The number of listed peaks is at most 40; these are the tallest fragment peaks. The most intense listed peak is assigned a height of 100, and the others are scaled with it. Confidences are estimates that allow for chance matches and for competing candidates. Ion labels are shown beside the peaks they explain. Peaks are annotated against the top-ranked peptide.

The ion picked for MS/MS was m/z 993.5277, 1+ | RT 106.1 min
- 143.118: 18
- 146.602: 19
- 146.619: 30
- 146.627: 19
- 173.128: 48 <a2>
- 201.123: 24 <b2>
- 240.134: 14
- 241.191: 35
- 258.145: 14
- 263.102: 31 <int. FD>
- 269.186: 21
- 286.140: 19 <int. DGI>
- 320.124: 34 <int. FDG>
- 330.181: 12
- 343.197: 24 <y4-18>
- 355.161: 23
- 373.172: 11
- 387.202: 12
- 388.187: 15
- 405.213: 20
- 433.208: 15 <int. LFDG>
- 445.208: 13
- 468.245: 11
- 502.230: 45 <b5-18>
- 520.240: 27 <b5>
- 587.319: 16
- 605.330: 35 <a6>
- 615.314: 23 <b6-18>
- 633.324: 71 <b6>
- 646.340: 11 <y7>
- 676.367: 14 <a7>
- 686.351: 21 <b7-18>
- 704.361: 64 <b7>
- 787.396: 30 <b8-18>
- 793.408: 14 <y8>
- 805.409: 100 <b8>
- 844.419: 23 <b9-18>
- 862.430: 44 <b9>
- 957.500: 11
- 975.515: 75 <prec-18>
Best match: SLFDGIATGL [very strong]
Modified residues: none
Theoretical neutral mass: 992.5179 Da
Mass error: +2.6 ppm
Explained intensity: 72%
Backbone bonds with an ion: 7 of 9
Protein match: DNA (cytosine-5)-methyltransferase 3A (DNMT3A, Q9Y6K1)
Position in protein: 638-647
Protein's organism: Homo sapiens
Order taken from the database: S1-L2, D4-G5

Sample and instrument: Derived from Homo sapiens. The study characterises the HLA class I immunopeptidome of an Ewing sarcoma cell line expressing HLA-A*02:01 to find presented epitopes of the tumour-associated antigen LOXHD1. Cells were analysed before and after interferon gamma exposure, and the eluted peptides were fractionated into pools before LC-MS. Experimental condition: run type: fraction series; strain: SK-N-MC expressing HLA-A*02:01; material: cells; health: Ewing sarcoma; treatment: untreated; extract: HLA class I peptides (bb7.2 immunoprecipitation); fraction: 3. Data were acquired on peptides that had not been treated with a protease. MS instrument: Orbitrap Fusion.